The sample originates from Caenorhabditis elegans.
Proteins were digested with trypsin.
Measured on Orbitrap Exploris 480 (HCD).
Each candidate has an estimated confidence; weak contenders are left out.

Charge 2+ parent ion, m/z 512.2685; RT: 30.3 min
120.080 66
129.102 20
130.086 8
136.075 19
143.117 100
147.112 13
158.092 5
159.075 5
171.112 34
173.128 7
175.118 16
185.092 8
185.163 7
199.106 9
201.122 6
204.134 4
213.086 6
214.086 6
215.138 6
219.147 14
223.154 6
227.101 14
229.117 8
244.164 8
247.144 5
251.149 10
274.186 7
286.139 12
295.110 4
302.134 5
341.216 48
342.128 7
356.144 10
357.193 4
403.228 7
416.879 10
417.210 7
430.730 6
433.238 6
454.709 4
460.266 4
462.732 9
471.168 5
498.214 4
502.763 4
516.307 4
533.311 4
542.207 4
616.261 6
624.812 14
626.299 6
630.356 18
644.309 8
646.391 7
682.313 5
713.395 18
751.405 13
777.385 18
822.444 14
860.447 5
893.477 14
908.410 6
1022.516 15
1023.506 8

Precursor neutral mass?
The expression (m/z − 1.00728) × 2 evaluates to 1022.522 Da.

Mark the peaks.
120.080: imm. F; 158.092: y1-NH3; 175.118: y1; 219.147: a2; 247.144: b2; 274.186: y2; 403.228: y3; 430.730: y7-CH4SO²⁺; 462.732: y7²⁺; 516.307: y4; 630.356: y5; 713.395: y6-CH4SO; 777.385: y6

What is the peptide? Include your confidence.
VFM(+15.99)NIEVR - 99%

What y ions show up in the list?
y1, y2, y3, y4, y5, y6 and y7.